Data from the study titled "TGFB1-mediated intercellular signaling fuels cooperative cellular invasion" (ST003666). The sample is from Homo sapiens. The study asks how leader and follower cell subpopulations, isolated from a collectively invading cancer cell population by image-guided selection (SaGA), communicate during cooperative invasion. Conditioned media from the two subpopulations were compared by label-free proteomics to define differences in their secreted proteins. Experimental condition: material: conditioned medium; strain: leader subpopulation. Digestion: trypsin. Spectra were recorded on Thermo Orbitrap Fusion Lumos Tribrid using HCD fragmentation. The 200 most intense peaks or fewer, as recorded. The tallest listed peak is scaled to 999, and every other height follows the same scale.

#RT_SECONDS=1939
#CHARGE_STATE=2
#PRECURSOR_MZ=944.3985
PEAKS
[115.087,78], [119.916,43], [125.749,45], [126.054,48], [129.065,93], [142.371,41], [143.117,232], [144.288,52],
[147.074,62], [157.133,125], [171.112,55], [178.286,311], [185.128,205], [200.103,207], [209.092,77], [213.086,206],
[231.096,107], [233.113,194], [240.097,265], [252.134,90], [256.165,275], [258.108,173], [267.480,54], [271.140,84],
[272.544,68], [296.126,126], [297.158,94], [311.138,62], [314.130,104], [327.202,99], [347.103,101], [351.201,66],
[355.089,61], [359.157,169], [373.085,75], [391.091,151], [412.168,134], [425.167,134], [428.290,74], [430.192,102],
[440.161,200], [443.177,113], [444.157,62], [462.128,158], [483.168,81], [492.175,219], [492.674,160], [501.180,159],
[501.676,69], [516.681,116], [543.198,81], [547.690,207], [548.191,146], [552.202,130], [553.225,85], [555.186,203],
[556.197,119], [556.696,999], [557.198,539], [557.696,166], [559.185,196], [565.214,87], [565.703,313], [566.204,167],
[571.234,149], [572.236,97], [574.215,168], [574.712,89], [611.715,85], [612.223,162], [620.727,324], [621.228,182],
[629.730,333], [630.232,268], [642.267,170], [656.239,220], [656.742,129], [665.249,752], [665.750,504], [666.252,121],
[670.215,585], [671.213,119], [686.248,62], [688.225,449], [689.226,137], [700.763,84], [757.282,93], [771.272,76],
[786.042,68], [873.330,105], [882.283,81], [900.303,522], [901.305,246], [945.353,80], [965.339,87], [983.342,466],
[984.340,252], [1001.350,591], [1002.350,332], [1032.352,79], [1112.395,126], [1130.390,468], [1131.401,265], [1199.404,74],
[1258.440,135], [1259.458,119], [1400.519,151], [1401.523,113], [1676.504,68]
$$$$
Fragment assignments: y2 (233.11) | b6 (688.23) | b8 (900.30) | b9 (1001.35) | b10 (1130.39) | b11 (1258.44) | b13 (1400.52) | b2-H2O (209.09) | b4-H2O (440.16) | b5-H2O (555.19) | b6-H2O (670.22) | b8-H2O (882.28) | b9-H2O (983.34) | b10-H2O (1112.40) | int(AAL) (256.17) | int(QAA) (271.14) | int(AALA) (327.20) | int(AC[+57.0215]D) (347.10) | int(TEQ) (359.16) | int(C[+57.0215]DD) (391.09) | int(TEQA) (430.19) | int(PDTE) (443.18) | int(PAC[+57.0215]D) (444.16) | int(AC[+57.0215]DD) (462.13) | int(PAC[+57.0215]DD) (559.19) | int(PDTEQ) (571.23) | int(PDTEQ) 13C (572.24) | b6-H2O 13C (671.21) | b6 13C (689.23) | b8 13C (901.31) | b9-H2O 13C (984.34) | b9 13C (1002.35) | b10 13C (1131.40) | b13 13C (1401.52)
Proposed sequence: EPAC[+57.0215]DDPDTEQAALAAVD
Chance of being right: 90%
Also possible: none
Modified residues: carbamidomethylation on C4; Formula: C76H118N20O34S; Precursor error: -0.8 ppm; Bonds covered: 7 of 17; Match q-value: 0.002; Neutral mass: 1886.782 Da; Termini: one end was not made by the enzyme; Residues whose order the peaks leave open: E1-D6, P7-D8, L14-A16, V17-D18